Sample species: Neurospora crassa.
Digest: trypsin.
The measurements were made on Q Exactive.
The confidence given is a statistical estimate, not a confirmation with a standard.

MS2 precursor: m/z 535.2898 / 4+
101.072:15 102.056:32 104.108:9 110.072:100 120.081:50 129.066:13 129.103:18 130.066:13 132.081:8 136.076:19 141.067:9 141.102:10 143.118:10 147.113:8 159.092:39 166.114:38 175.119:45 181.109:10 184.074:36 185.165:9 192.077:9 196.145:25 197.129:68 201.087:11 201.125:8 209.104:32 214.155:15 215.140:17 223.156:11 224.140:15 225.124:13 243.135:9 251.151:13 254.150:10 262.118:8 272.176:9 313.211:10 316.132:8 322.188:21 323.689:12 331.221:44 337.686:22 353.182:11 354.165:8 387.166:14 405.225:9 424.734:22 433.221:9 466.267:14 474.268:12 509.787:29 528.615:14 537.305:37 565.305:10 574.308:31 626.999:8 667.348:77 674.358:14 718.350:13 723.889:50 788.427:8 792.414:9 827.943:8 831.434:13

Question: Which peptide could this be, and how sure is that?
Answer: QLEIAHLWEAVLSTTDRR
Confidence: 99%

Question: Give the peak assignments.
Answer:
m/z 110.072: imm. H
m/z 667.348: y11++
m/z 723.889: y12++
m/z 175.119: y1
m/z 331.221: y2
m/z 159.092: imm. W
m/z 166.114: y2++
m/z 537.305: b5-H2O
m/z 209.104: int AH
m/z 102.056: imm. E
m/z 574.308: y10++
m/z 509.787: y9++
m/z 424.734: y7++
m/z 337.686: b6-H2O++
m/z 322.188: int IAH
m/z 215.140: int LE-CO
m/z 101.072: a1
m/z 214.155: a2
m/z 224.140: b2-H2O
m/z 466.267: b4-H2O
m/z 674.358: b6-H2O
m/z 528.615: y13+++
m/z 387.166: int WEA
m/z 251.151: int HL
m/z 831.434: y7-NH3
m/z 225.124: b2-NH3
m/z 718.350: y6-NH3
m/z 474.268: y8++
m/z 223.156: int HL-CO
m/z 353.182: b3-H2O
m/z 201.087: int EA
m/z 565.305: y10-H2O++
m/z 313.211: y2-H2O
m/z 181.109: int AH-CO
m/z 243.135: int LE
m/z 792.414: y13++
m/z 316.132: int WE
m/z 354.165: b3-NH3
m/z 827.943: y14++
m/z 201.125: int LS
m/z 788.427: b7-NH3

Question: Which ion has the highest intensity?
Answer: Identity of m/z 110.072: imm. H - the immonium ion of histidine.

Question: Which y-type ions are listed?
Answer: y1, y2, y7, y8, y9, y10, y11, y12, y13 and y14.

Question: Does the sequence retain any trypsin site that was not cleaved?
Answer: 1, on the C-terminal side of R17.

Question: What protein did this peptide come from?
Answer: Ankyrin repeat and BTB/POZ domain-containing protein (NCU03186, Q7SGY2), residues 235 to 252.